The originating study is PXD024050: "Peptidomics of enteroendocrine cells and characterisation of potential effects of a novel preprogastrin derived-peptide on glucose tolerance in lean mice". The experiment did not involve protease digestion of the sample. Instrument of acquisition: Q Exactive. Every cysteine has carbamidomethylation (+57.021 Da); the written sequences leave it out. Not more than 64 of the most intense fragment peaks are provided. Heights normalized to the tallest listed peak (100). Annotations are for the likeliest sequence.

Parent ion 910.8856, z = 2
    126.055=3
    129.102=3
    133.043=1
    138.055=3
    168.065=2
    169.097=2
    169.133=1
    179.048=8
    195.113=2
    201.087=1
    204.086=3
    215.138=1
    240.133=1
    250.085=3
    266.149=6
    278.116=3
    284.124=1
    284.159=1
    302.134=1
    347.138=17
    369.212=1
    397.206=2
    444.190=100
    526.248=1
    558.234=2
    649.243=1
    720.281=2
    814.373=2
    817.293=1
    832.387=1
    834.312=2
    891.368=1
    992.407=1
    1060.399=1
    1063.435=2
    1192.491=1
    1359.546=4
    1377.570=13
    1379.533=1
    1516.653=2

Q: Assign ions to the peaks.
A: 179.048 (y1 +C), 250.085 (y2 +A), 347.138 (y3 +P), 444.190 (y4 +P), 558.234 (y5 +N), 201.087 (b2 +EA), 302.134 (b3 +T), 832.387 (b7), 992.407 (b8 +C), 1192.491 (b10 +AE), 1377.570 (b12 +AN), 284.124 (b3-H2O), 397.206 (b4-H2O), 526.248 (b5-H2O), 814.373 (b7-H2O), 169.097 (int(PA)), 195.113 (int(PP)), 215.138 (int(TL)), 266.149 (int(PPA)), 133.043 (Imm-C(cam))

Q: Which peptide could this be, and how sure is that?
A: EATLEKCCAEANPPAC
Match confidence: 0.99
Runners-up: none in contention